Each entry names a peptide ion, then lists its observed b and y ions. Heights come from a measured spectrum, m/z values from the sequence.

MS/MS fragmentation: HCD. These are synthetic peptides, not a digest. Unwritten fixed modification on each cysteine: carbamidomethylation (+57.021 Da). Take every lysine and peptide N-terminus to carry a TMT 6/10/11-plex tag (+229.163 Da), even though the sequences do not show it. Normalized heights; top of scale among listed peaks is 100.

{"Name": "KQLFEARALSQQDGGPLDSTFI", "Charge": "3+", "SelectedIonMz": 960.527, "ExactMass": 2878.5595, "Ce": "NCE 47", "Mz": [132.102, 279.170, 294.218, 358.247, 414.789, 488.323, 552.845, 587.428, 588.363, 666.414, 715.487, 758.474, 801.990, 828.571, 866.020, 975.639, 987.562, 1016.073, 1044.584, 1104.682, 1175.719], "relInt": [32, 88, 18, 54, 44, 46, 73, 100, 32, 51, 67, 10, 19, 37, 13, 14, 50, 27, 24, 33, 12], "label": ["y1", "y2", "b1^2", "b2^2", "b3^2", "b4^2", "b5^2", "b1", "b6^2", "b7^2", "b2", "b9^2", "b10^2", "b3", "b11^2", "b4", "b13^2", "b14^2", "b15^2", "b5", "b6"]}

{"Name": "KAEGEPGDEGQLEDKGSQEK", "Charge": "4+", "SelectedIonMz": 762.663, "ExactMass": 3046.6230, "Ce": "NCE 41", "Mz": [294.218, 329.736, 376.276, 394.258, 422.768, 487.290, 505.318, 535.816, 564.327, 567.848, 587.428, 621.840, 625.361, 633.377, 658.465, 686.361, 689.883, 692.360, 714.872, 720.409, 746.425, 757.741, 777.430, 778.901, 787.508, 805.758, 810.454, 835.443, 838.965, 844.529, 891.459, 899.965, 903.486, 957.478, 960.999, 973.572, 989.510, 1038.036, 1127.646, 1134.688, 1242.673, 1249.715, 1336.685, 1371.716, 1378.758, 1428.737, 1491.842, 1556.796], "relInt": [15, 12, 50, 47, 33, 100, 22, 23, 12, 80, 26, 98, 21, 18, 13, 28, 25, 5, 22, 19, 23, 3, 56, 30, 20, 3, 3, 6, 26, 19, 3, 6, 19, 8, 10, 65, 12, 28, 3, 8, 18, 5, 5, 6, 4, 4, 2, 3], "label": ["b1^2", "b2^2", "y1", "b3^2", "b4^2", "b5^2", "y2", "b6^2", "b7^2", "y6^2", "b1", "b8^2", "y7^2", "y3", "b2", "b9^2", "y8^2", "y15^3", "b10^2", "y4", "y9^2", "b15^3", "y5", "b11^2", "b3", "b17^3", "y10^2", "b12^2", "y11^2", "b4", "b19^3", "b13^2", "y12^2", "b14^2", "y13^2", "b5", "y14^2", "y15^2", "b7", "y6", "b8", "y7", "b19^2", "b9", "y8", "b10", "y9", "b11"]}

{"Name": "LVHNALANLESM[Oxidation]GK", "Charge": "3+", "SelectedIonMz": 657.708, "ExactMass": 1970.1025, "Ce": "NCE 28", "Mz": [290.194, 290.670, 334.186, 343.254, 347.216, 376.276, 382.734, 398.707, 433.297, 439.276, 442.323, 455.249, 474.795, 512.271, 531.817, 547.789, 579.382, 580.333, 588.359, 652.880, 667.365, 693.424, 696.396, 764.462, 769.914, 796.407, 798.424, 877.546, 909.491, 948.583, 1023.534, 1062.626, 1094.571, 1175.710, 1207.655, 1304.752], "relInt": [5, 3, 10, 2, 33, 7, 100, 1, 37, 50, 5, 4, 48, 3, 91, 1, 7, 15, 49, 33, 46, 3, 7, 6, 1, 25, 2, 6, 6, 6, 6, 3, 5, 1, 1, 1], "label": ["b3^2", "y3^2", "y4^2", "b1", "b4^2", "y1", "b5^2", "y5^2", "y2", "b6^2", "b2", "y6^2", "b7^2", "y7^2", "b8^2", "y8^2", "b3", "y3", "b9^2", "b10^2", "y4", "b4", "b11^2", "b5", "b12^2", "y5", "b13^2", "b6", "y6", "b7", "y7", "b8", "y8", "b9", "y9", "b10"]}

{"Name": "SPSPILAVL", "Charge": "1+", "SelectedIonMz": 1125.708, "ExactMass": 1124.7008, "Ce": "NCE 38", "Mz": [231.170, 317.202, 414.255, 501.287, 598.340, 625.428, 711.424, 809.513, 824.508, 895.545, 994.613], "relInt": [3, 100, 4, 87, 7, 2, 90, 2, 77, 56, 13], "label": ["y2", "b1", "b2", "b3", "b4", "y6", "b5", "y8", "b6", "b7", "b8"]}

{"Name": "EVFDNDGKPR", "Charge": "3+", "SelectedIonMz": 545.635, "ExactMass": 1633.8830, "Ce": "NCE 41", "Mz": [175.119, 272.172, 315.218, 343.729, 359.213, 401.243, 458.264, 515.778, 589.312, 605.350, 638.846, 682.367, 686.451, 720.377, 801.478, 834.419, 915.521, 949.446, 1006.468, 1030.548, 1177.616, 1276.685], "relInt": [17, 15, 2, 100, 30, 4, 60, 4, 8, 14, 14, 13, 9, 35, 2, 4, 4, 20, 3, 4, 5, 1], "label": ["y1", "y2", "y3^2", "y4^2", "b1", "y5^2", "y6^2", "y7^2", "y8^2", "b3", "y9^2", "b8^2", "y4", "b4", "y5", "b5", "y6", "b6", "b7", "y7", "y8", "y9"]}

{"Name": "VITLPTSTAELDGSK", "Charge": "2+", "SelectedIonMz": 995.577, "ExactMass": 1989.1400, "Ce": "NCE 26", "Mz": [329.239, 376.276, 442.323, 463.308, 520.329, 543.370, 635.356, 656.454, 667.854, 724.396, 748.440, 753.507, 854.555, 877.483, 941.587, 948.520, 1042.635, 1113.672, 1136.600, 1242.714, 1334.700, 1355.798, 1447.784, 1470.825, 1548.832, 1661.916], "relInt": [37, 9, 34, 3, 71, 35, 8, 100, 5, 2, 8, 2, 3, 4, 3, 4, 1, 2, 2, 2, 31, 1, 3, 6, 2, 2], "label": ["b1", "y1", "b2", "y2", "y3", "b3", "y4", "b4", "y11^2", "y12^2", "y5", "b5", "b6", "y6", "b7", "y7", "b8", "b9", "y9", "b10", "y11", "b11", "y12", "b12", "y13", "y14"]}

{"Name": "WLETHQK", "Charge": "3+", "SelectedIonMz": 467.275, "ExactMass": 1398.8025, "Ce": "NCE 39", "Mz": [321.200, 371.724, 376.276, 416.250, 436.245, 448.745, 492.787, 504.334, 512.774, 529.334, 641.393, 658.376, 759.424, 871.484, 896.483], "relInt": [30, 8, 92, 68, 3, 5, 3, 100, 4, 47, 12, 78, 42, 2, 2], "label": ["y3^2", "y4^2", "y1", "b1", "y5^2", "b5^2", "y6^2", "y2", "b6^2", "b2", "y3", "b3", "b4", "y5", "b5"]}

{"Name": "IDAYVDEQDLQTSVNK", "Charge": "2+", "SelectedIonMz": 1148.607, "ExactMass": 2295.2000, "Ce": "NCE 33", "Mz": [343.254, 376.276, 458.281, 490.319, 529.318, 589.387, 676.419, 692.382, 777.467, 791.450, 905.525, 906.477, 1018.609, 1035.520, 1133.636, 1163.578, 1261.695, 1278.605, 1505.765], "relInt": [42, 48, 100, 64, 39, 18, 43, 60, 55, 60, 24, 98, 38, 23, 26, 15, 15, 33, 17], "label": ["b1", "y1", "b2", "y2", "b3", "y3", "y4", "b4", "y5", "b5", "y6", "b6", "y7", "b7", "y8", "b8", "y9", "b9", "y11"]}